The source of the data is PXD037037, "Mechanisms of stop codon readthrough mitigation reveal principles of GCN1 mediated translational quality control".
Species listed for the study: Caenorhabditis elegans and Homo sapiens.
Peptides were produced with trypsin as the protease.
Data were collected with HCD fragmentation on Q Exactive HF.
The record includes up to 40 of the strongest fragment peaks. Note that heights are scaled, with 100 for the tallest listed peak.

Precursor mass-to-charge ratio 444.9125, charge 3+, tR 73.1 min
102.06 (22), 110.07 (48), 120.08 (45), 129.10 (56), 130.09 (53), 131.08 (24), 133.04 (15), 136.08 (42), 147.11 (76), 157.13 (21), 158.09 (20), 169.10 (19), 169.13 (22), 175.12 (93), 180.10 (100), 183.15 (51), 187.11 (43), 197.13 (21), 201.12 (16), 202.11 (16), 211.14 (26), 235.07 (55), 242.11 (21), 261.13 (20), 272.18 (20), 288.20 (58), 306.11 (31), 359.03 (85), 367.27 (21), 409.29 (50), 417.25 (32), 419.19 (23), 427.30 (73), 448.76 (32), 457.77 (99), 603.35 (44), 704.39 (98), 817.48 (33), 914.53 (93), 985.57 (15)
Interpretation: IM[Oxidation]SAPLTK[Carboxymethyl]ELR
Posterior probability: 75%
Lower-ranked matches: none found
Peak annotations:
m/z 175.12: y1
m/z 288.20: y2
m/z 417.25: y3
m/z 603.35: y4
m/z 704.39: y5
m/z 817.48: y6
m/z 914.53: y7
m/z 457.77: y7^2+
m/z 985.57: y8
m/z 261.13: b2
m/z 419.19: b4
m/z 158.09: y1-17
m/z 448.76: y7-18^2+
m/z 197.13: b2-64
m/z 306.11: int. M[Oxidation]SA
m/z 102.06: imm(E)